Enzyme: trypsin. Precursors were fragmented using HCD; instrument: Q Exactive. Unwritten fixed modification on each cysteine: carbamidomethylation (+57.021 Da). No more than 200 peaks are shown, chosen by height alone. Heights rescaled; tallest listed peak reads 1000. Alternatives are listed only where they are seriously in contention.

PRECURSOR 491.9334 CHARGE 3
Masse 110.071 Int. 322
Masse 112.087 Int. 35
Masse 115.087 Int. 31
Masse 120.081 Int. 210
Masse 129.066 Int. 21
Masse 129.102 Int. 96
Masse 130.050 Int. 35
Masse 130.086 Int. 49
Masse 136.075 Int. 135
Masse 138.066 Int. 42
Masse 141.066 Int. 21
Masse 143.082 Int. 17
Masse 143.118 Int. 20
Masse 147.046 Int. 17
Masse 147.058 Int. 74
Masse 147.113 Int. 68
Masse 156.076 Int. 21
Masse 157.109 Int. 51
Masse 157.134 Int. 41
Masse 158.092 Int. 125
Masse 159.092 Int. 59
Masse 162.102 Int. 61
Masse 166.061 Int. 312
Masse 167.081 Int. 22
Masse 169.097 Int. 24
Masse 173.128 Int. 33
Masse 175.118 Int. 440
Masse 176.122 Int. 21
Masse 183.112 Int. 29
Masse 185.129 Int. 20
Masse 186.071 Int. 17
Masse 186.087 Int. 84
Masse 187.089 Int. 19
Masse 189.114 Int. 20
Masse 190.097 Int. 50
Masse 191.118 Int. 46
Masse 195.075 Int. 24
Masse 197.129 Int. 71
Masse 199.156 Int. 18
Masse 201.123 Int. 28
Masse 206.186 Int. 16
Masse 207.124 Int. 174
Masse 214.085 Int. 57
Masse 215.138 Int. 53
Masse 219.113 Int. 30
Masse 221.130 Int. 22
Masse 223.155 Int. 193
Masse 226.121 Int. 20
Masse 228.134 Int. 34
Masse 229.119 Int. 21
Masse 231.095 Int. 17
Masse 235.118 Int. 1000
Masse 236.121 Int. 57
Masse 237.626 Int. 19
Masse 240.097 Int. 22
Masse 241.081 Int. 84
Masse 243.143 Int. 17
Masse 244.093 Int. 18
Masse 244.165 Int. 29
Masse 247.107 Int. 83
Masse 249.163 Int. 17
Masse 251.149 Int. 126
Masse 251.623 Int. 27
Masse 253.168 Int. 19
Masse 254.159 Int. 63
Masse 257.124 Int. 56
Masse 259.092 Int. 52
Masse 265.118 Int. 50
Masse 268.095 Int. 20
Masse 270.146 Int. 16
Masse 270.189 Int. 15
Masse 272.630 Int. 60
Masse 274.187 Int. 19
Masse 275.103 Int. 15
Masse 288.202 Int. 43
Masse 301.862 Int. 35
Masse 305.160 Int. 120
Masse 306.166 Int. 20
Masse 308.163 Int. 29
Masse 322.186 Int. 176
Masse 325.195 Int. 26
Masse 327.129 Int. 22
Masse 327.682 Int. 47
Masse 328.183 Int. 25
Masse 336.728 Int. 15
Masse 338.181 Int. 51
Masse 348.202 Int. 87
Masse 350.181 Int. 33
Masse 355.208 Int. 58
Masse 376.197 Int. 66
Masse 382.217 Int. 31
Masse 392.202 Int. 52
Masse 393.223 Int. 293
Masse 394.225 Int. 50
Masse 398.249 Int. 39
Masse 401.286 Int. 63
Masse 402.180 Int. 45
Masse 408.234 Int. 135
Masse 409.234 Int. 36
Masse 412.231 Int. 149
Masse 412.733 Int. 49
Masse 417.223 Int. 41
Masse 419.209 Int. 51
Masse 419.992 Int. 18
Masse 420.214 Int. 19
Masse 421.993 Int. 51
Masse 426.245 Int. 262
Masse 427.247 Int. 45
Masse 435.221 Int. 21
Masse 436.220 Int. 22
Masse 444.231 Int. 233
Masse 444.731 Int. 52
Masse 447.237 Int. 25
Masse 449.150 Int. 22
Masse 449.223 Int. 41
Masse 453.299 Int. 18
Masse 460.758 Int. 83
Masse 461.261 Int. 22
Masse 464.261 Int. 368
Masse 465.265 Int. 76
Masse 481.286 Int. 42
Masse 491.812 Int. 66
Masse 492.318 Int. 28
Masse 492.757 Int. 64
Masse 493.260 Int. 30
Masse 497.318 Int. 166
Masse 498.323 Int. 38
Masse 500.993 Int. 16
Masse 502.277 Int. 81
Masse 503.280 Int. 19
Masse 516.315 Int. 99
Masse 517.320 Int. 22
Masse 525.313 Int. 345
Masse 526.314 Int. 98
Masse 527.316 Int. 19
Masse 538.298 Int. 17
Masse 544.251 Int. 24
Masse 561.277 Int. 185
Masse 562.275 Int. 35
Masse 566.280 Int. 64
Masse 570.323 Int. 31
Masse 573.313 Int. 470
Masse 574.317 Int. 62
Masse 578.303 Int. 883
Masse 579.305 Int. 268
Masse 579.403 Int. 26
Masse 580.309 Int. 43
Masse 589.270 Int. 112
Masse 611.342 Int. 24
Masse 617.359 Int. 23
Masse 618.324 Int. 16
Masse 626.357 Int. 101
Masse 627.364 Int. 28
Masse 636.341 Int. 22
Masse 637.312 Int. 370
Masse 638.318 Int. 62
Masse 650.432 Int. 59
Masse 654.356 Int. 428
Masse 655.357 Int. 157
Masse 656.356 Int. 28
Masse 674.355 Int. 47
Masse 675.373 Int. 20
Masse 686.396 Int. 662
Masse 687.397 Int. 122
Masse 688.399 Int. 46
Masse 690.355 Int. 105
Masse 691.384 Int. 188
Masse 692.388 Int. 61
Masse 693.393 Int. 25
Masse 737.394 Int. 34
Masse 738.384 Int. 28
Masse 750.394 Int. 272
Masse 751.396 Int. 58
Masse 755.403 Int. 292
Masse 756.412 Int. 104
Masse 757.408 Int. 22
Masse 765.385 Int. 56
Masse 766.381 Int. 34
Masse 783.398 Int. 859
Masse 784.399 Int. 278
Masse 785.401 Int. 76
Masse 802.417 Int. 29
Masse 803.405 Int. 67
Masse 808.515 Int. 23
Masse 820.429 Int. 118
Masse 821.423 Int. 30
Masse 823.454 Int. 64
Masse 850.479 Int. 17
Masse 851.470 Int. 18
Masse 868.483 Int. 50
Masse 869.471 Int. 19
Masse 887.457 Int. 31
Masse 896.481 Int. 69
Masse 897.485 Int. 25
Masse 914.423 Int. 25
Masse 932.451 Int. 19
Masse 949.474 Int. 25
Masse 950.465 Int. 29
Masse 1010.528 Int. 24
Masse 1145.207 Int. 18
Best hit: RPATVEEINAAFR, probability 0.99
PTMs: none; Calculated monoisotopic mass: 1472.7736 Da; Mass error: +3.2 ppm; Share of listed intensity explained: 50%; Neutral mass: 1472.778 Da; Order taken from the database: R1-P2
Peak annotations: 112.087 imm. R-NH3, 115.087 internal AA-CO, 120.081 imm. F, 143.082 internal AA, 157.109 y1-H2O, 158.092 y1-NH3, 169.097 internal PA, 173.128 internal TV-CO, 175.118 y1, 176.122 y1 isotope, 183.112 internal TV-H2O, 186.087 internal NA, 187.089 internal NA isotope, 191.118 internal AF-CO, 201.123 internal TV, 219.113 internal AF, 228.134 internal IN, 229.119 internal VE, 231.095 internal EE-CO, 241.081 internal EE-H2O, 254.159 b2, 257.124 internal NAA, 259.092 internal EE, 270.146 internal PAT, 305.160 y2-NH3, 306.166 y2-NH3 isotope, 322.186 y2, 325.195 b3, 327.682 b6++, 328.183 b6++ isotope, 376.197 y3-NH3, 392.202 b7++, 393.223 y3, 394.225 y3 isotope, 398.249 a4, 408.234 b4-H2O, 409.234 b4-H2O isotope, 426.245 b4, 427.247 b4 isotope, 447.237 y4-NH3, 464.261 y4, 465.265 y4 isotope, 497.318 a5, 498.323 a5 isotope, 525.313 b5, 526.314 b5 isotope, 527.316 b5 2nd isotope, 561.277 y5-NH3, 562.275 y5-NH3 isotope, 578.303 y5, 579.305 y5 isotope, 580.309 y5 2nd isotope, 626.357 a6, 627.364 a6 isotope, 636.341 b6-H2O, 654.356 b6, 655.357 b6 isotope, 656.356 b6 2nd isotope, 674.355 y6-NH3, 691.384 y6, 692.388 y6 isotope, 693.393 y6 2nd isotope, 737.394 precursor++, 755.403 a7, 756.412 a7 isotope, 765.385 b7-H2O, 766.381 b7-H2O isotope, 783.398 b7, 784.399 b7 isotope, 785.401 b7 2nd isotope, 802.417 y7-H2O, 803.405 y7-NH3, 820.429 y7, 868.483 a8, 896.481 b8, 897.485 b8 isotope, 932.451 y8-NH3, 949.474 y8, 1010.528 b9